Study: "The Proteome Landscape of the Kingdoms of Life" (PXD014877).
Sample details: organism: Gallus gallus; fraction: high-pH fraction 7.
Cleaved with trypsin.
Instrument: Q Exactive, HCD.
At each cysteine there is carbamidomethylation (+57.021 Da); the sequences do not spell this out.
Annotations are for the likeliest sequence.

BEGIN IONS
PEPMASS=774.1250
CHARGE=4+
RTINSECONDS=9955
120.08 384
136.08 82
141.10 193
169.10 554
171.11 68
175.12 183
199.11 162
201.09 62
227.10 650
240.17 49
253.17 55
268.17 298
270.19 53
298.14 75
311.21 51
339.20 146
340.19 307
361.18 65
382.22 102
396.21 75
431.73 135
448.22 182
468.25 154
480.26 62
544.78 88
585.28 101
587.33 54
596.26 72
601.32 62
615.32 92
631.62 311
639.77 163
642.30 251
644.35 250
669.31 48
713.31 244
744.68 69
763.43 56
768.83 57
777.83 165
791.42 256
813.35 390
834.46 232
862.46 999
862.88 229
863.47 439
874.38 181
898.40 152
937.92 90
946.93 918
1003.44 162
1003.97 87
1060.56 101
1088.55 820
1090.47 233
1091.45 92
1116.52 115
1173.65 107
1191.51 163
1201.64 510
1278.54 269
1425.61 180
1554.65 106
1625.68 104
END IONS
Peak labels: 120.08 [Imm-F], 136.08 [Imm-Y], 141.10 [internal AP-CO], 169.10 [internal AP], 171.11 [internal AV], 175.12 [y1], 199.11 [internal PE-CO], 201.09 [internal AE], 227.10 [internal PE], 253.17 [b2-NH3], 268.17 [internal PAV], 270.19 [b2], 298.14 [internal APE], 339.20 [internal PAVA], 340.19 [internal PEL], 361.18 [y3], 396.21 [b6²⁺], 431.73 [b7²⁺], 448.22 [y4], 468.25 [internal PAVAE], 480.26 [b8²⁺], 544.78 [b9²⁺], 585.28 [y5], 596.26 [y11²⁺], 601.32 [b10²⁺], 615.32 [internal PAVAEF], 631.62 [y18³⁺], 639.77 [y12²⁺], 642.30 [y6], 644.35 [b5], 669.31 [y19³⁺], 713.31 [y13²⁺], 744.68 [y21³⁺], 763.43 [a6], 768.83 [y14-H2O²⁺], 777.83 [y14²⁺], 791.42 [b6], 813.35 [y15²⁺], 834.46 [a7], 862.46 [b7], 862.88 [y16²⁺], 874.38 [y8], 898.40 [y17²⁺], 937.92 [y18-H2O²⁺], 946.93 [y18²⁺], 1060.56 [a9], 1088.55 [b9], 1116.52 [y21²⁺], 1173.65 [a10], 1191.51 [y11], 1201.64 [b10], 1278.54 [y12], 1425.61 [y13], 1554.65 [y14], 1625.68 [y15]
What it could be: {"IRPNYFAPELPAVAEFSTSETMGHSADR": "very high, 99%"}
Modified residues: none
Chemical formula: C136H205N37O44S
Monoisotopic mass: 3092.4662 Da
Bonds covered: 20 of 27
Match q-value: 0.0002
Organism: Gallus gallus
Order taken from the database: I1-R2, P3-Y5, T18-E20, T21-M22, A26-D27